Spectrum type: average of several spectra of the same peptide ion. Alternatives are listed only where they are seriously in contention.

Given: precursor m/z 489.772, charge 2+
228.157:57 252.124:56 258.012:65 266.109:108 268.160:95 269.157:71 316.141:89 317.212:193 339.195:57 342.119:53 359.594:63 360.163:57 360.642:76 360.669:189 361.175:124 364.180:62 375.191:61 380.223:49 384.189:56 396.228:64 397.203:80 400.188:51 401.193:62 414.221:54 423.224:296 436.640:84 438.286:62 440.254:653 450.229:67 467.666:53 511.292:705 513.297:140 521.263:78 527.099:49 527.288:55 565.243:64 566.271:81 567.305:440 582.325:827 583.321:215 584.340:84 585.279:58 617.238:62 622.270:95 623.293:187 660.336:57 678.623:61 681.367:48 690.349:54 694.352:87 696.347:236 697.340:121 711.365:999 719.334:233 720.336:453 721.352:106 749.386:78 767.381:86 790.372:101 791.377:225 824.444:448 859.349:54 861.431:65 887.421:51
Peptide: GPLEAAPPAR
How sure: 99%
Runners-up: none in contention
Mods: none
Calculated monoisotopic mass: 977.5294 Da
Bonds covered: 5 of 9
Order not shown by the fragments: G1-P2, P7-R10
Annotation: 268.160 = b3, 397.203 = b4, 423.224 = y4-NH3, 440.254 = y4, 450.229 = b5-H2O, 511.292 = y5, 521.263 = b6-H2O, 582.325 = y6, 583.321 = y6 iso1, 694.352 = y7-NH3, 711.365 = y7, 824.444 = y8

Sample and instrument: The sample material stems from Zea mays. Fragmentation was done with CID.